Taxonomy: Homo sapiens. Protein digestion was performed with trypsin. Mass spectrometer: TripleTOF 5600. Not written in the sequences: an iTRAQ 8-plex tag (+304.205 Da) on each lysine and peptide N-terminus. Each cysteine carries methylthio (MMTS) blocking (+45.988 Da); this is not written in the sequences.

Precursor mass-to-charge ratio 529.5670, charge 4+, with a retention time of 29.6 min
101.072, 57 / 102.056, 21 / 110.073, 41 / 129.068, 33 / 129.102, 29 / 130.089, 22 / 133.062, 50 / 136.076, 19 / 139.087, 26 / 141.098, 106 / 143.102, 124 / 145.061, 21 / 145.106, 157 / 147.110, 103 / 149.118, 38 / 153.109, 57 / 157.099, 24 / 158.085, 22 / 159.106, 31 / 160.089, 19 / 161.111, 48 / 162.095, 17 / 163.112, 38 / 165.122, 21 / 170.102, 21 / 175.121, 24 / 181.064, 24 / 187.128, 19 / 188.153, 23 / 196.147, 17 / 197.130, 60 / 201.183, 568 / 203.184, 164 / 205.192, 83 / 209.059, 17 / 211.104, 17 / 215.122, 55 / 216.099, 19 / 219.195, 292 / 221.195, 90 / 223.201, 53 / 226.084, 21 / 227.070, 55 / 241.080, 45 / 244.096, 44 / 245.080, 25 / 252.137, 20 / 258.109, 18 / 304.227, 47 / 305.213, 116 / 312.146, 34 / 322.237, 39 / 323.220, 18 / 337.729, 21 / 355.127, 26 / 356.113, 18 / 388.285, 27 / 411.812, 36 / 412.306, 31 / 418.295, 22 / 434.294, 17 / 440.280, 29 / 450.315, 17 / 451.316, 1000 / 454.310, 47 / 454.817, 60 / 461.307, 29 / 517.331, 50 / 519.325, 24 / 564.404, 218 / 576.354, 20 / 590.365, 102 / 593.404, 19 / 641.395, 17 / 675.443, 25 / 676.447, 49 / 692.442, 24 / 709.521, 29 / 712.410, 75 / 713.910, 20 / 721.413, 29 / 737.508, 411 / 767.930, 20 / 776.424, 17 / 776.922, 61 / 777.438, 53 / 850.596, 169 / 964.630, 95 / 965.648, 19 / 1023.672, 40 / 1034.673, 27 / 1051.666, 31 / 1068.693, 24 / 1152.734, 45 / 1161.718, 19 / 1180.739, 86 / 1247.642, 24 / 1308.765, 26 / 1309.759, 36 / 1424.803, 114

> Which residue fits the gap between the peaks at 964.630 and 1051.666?
The residue matching the gap of 87.036 is serine (S), residue mass 87.032.

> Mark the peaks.
101.072 [immonium Q]; 305.213 [intact tag]; 434.294 [y1-NH3]; 451.316 [y1]; 454.310 [b3²⁺]; 517.331 [b5-H2O²⁺]; 564.404 [y2]; 590.365 [b6²⁺]; 709.521 [a1]; 737.508 [b1]; 776.424 [b9²⁺]; 850.596 [b2]; 964.630 [b4]; 1023.672 [a5]; 1051.666 [b5]; 1161.718 [b6-H2O]; 1247.642 [y9-H2O]; 1308.765 [b7]; 1309.759 [b7 M+1]

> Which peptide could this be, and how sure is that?
KLGGSQEDQIK (prob. 99%)